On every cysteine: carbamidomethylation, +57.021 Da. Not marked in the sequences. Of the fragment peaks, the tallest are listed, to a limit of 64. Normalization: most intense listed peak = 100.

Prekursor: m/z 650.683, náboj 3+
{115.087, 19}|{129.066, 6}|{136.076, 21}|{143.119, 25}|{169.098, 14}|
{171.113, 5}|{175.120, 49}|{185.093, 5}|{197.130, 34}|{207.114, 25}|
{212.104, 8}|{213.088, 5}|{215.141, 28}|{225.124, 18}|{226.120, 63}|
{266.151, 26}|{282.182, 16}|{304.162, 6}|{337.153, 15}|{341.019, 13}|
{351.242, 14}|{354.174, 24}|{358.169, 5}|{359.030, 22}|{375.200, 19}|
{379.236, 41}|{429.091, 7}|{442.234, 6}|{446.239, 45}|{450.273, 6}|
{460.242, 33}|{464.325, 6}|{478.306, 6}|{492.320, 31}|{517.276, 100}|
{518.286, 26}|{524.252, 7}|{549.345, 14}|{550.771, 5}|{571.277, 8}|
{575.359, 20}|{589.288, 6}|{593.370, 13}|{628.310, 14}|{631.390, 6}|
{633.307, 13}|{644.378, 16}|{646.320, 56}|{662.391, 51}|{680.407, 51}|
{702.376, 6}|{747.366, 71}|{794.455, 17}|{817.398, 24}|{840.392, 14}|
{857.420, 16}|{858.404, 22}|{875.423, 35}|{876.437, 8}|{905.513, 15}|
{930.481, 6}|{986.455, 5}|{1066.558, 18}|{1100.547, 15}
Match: AVPPALLTSPQQTEAAAER - 99%
PTMs: none
Chemical formula: C84H140N24O29
Theoretical neutral mass: 1949.0218 Da
Matched intensity: 47%
Bond coverage: 11 of 18
Residues the ladder does not order: A1-V2, P3-L6, L7-S9, P10-Q11
Annotation:
y1: 175.120
y2: 304.162
y3: 375.200
y4: 446.239
y5: 517.276
y6: 646.320
y7: 747.366
y8: 875.423
y10: 1100.547
y10(2+): 550.771
b2: 171.113
b6: 549.345
y3-NH3: 358.169
y6-H2O: 628.310
y8-H2O: 857.420
y8-NH3: 858.404
y9-NH3: 986.455
a2: 143.119
int. PPA: 266.151
int. PAL: 282.182
int. PPAL: 379.236
int. PPALL: 492.320
int. PPALLT: 593.370

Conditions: This sample is of Homo sapiens origin. Fragmentation was carried out by HCD.